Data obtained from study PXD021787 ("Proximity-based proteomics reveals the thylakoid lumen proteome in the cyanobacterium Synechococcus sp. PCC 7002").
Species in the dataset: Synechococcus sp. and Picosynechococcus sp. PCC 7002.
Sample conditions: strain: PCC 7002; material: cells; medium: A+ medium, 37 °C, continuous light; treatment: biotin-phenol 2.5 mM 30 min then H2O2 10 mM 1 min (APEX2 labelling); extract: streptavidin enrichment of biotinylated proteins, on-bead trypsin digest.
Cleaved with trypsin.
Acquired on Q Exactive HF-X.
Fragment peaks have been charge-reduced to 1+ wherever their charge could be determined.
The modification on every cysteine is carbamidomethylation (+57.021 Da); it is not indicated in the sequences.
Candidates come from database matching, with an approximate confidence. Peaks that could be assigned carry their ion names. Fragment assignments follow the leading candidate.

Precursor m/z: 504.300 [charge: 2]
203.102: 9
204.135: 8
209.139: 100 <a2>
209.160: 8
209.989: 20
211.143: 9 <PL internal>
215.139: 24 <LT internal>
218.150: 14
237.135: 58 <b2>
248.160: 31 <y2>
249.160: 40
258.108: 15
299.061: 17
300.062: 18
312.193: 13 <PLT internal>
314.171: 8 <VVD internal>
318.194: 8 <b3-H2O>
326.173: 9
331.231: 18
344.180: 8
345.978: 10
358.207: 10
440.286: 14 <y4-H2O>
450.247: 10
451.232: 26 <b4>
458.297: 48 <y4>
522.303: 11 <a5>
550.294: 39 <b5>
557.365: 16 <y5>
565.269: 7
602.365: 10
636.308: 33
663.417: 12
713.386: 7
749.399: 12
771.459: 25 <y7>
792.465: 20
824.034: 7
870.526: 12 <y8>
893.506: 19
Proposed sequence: HVVDVPLTK
How sure: 95%
Chemical formula: C46H78N12O13 | Theoretical neutral mass: 1006.5811 Da | Share of listed intensity explained: 56% | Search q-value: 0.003 | Residues whose order the peaks leave open: V3-D4, P6-L7, T8-K9